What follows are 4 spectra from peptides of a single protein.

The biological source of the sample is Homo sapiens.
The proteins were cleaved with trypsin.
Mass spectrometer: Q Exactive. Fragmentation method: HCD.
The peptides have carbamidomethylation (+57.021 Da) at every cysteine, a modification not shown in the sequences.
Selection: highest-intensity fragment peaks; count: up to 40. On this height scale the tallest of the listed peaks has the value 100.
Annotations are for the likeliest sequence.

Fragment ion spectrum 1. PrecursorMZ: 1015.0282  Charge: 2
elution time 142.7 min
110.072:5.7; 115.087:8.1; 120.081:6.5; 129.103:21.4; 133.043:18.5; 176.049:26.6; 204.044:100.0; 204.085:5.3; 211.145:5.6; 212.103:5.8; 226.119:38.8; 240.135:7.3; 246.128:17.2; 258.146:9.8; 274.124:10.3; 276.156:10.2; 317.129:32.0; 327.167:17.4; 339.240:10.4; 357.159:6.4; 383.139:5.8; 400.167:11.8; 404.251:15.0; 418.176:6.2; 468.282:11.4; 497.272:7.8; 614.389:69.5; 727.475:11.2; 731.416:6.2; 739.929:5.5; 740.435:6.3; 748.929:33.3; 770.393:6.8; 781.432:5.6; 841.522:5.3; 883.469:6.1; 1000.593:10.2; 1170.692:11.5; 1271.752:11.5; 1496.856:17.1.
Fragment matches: 129.103 (y1-H2O), 133.043 (immonium C(cam)), 176.049 (a1), 204.044 (b1), 211.145 (int LP), 226.119 (int PQ), 246.128 (int LC-CO), 258.146 (y2-H2O), 274.124 (int LC), 276.156 (y2), 317.129 (b2), 327.167 (int PQT), 339.240 (int PLK), 400.167 (b3-H2O), 404.251 (y3), 418.176 (b3), 468.282 (int PLKE), 497.272 (int PQTGL), 614.389 (y5), 727.475 (y6), 739.929 (y13-H2O²⁺), 740.435 (y13-H2O²⁺ 13C), 748.929 (y13²⁺), 1000.593 (y8), 1170.692 (y10), 1271.752 (y11), 1496.856 (y13)
Candidate sequences:
- [Carbamyl]-CITDPQTGLCLLPLKEK	0.90

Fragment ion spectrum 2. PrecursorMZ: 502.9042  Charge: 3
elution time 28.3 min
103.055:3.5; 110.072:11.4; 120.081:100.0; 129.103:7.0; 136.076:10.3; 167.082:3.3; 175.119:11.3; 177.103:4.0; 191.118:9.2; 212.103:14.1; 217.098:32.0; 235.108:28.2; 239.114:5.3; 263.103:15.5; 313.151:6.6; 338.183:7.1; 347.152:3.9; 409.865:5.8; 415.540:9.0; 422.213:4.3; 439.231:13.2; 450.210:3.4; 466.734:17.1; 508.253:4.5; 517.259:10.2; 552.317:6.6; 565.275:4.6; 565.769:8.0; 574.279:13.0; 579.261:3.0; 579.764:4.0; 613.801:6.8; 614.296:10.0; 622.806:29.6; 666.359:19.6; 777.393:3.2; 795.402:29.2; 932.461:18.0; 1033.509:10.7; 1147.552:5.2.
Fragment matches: 110.072 (immonium H), 120.081 (immonium F), 136.076 (immonium Y), 175.119 (y1), 212.103 (int PN), 235.108 (a2), 239.114 (int TH), 263.103 (b2), 313.151 (int PNT), 338.183 (y2), 415.540 (y10³⁺), 439.231 (y3), 450.210 (int PNTH), 466.734 (y7²⁺), 508.253 (y8-H2O²⁺), 517.259 (y8²⁺), 552.317 (y4), 565.275 (y9-H2O²⁺), 565.769 (y9-NH3²⁺), 574.279 (y9²⁺), 613.801 (y10-H2O²⁺), 614.296 (y10-NH3²⁺), 622.806 (y10²⁺), 666.359 (y5), 777.393 (y6-H2O), 795.402 (y6), 932.461 (y7), 1033.509 (y8), 1147.552 (y9)
Candidate sequences:
- FDPNTHENLTYR	0.99

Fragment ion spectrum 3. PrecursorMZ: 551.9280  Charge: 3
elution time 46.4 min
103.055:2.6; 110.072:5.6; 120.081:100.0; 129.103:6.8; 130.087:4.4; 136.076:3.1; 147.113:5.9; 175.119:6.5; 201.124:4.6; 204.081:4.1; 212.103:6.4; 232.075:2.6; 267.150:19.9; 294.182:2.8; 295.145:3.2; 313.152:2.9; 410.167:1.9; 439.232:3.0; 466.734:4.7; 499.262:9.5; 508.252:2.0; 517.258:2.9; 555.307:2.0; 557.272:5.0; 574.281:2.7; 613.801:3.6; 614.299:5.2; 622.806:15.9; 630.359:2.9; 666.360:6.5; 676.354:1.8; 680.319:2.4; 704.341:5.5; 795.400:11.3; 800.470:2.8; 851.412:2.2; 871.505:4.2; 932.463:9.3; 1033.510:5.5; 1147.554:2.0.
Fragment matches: 110.072 (immonium H), 120.081 (immonium F), 136.076 (immonium Y), 175.119 (y1), 212.103 (int PN), 267.150 (a2), 295.145 (b2), 313.152 (int PNT), 439.232 (y3), 466.734 (y7²⁺), 508.252 (y8-H2O²⁺), 517.258 (y8²⁺), 574.281 (y9²⁺), 613.801 (y10-H2O²⁺), 614.299 (y10-NH3²⁺), 622.806 (y10²⁺), 666.360 (y5), 680.319 (y11²⁺), 795.400 (y6), 932.463 (y7), 1033.510 (y8), 1147.554 (y9)
Candidate sequences:
- FFDPNTHENLTYR	0.99

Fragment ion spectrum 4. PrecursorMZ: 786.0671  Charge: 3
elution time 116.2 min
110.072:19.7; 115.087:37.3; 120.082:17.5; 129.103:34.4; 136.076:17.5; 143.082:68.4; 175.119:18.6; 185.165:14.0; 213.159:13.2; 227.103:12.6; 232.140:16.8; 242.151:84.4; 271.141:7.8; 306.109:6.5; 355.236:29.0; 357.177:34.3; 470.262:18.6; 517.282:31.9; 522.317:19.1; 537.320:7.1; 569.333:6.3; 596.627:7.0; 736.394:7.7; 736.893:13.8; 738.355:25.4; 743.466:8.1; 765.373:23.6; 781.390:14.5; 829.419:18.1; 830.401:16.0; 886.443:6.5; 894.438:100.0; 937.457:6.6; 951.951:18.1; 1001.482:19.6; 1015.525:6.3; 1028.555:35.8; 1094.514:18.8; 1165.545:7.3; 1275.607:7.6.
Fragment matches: 115.087 (a1), 129.103 (y1-H2O), 136.076 (immonium Y), 143.082 (b1), 185.165 (int VI-CO), 213.159 (int VI), 227.103 (int PE), 242.151 (b2), 355.236 (b3), 537.320 (y4), 569.333 (b5), 781.390 (y13²⁺), 829.419 (y6), 894.438 (y15²⁺), 937.457 (b17-NH3²⁺), 951.951 (y16²⁺), 1001.482 (y17²⁺), 1015.525 (y8), 1275.607 (y10)
Candidate sequences:
- [Carbamyl]-VVIVDPETGKEMSVYEAYRK	0.85
- other	0.15

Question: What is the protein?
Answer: Plectin (PLEC, Q15149).